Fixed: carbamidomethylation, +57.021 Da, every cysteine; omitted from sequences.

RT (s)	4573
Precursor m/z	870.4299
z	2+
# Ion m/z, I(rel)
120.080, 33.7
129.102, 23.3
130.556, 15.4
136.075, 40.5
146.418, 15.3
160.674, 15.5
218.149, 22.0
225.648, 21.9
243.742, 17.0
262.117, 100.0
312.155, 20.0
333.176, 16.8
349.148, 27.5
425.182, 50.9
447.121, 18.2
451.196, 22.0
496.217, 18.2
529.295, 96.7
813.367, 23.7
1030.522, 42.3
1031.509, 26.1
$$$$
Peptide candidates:
* FNYAITPAGFEPVDAK	0.90
Modifications: none
Molecular formula: C82H118N18O24
Explained intensity: 74%
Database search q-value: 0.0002
Taxon: Nitrospira moscoviensis
Observed mass: 1738.845 Da
Order taken from the database: F1-N2, I5-T6, P7-E11, P12-V13, A15-K16
Matched peaks: immonium F 120.080, y1-H2O 129.102, immonium Y 136.075, y2 218.149, b2 262.117, internal-PVD 312.155, y3 333.176, internal-NYA 349.148, b3 425.182, b4 496.217, y5 529.295, y10 1030.522

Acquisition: The sample comes from Nitrospira moscoviensis. Conditions of this sample: run type: fraction series; strain: M-1; genome: NZ_CP011801.1; material: cells; medium: NOB mineral salts medium with nitrite; setting: membrane bioreactor, steady state; extract: soluble protein fraction, high pH reversed-phase fractionated; fraction: high pH fraction 5. Digestion was done with trypsin. Instrument = Q Exactive.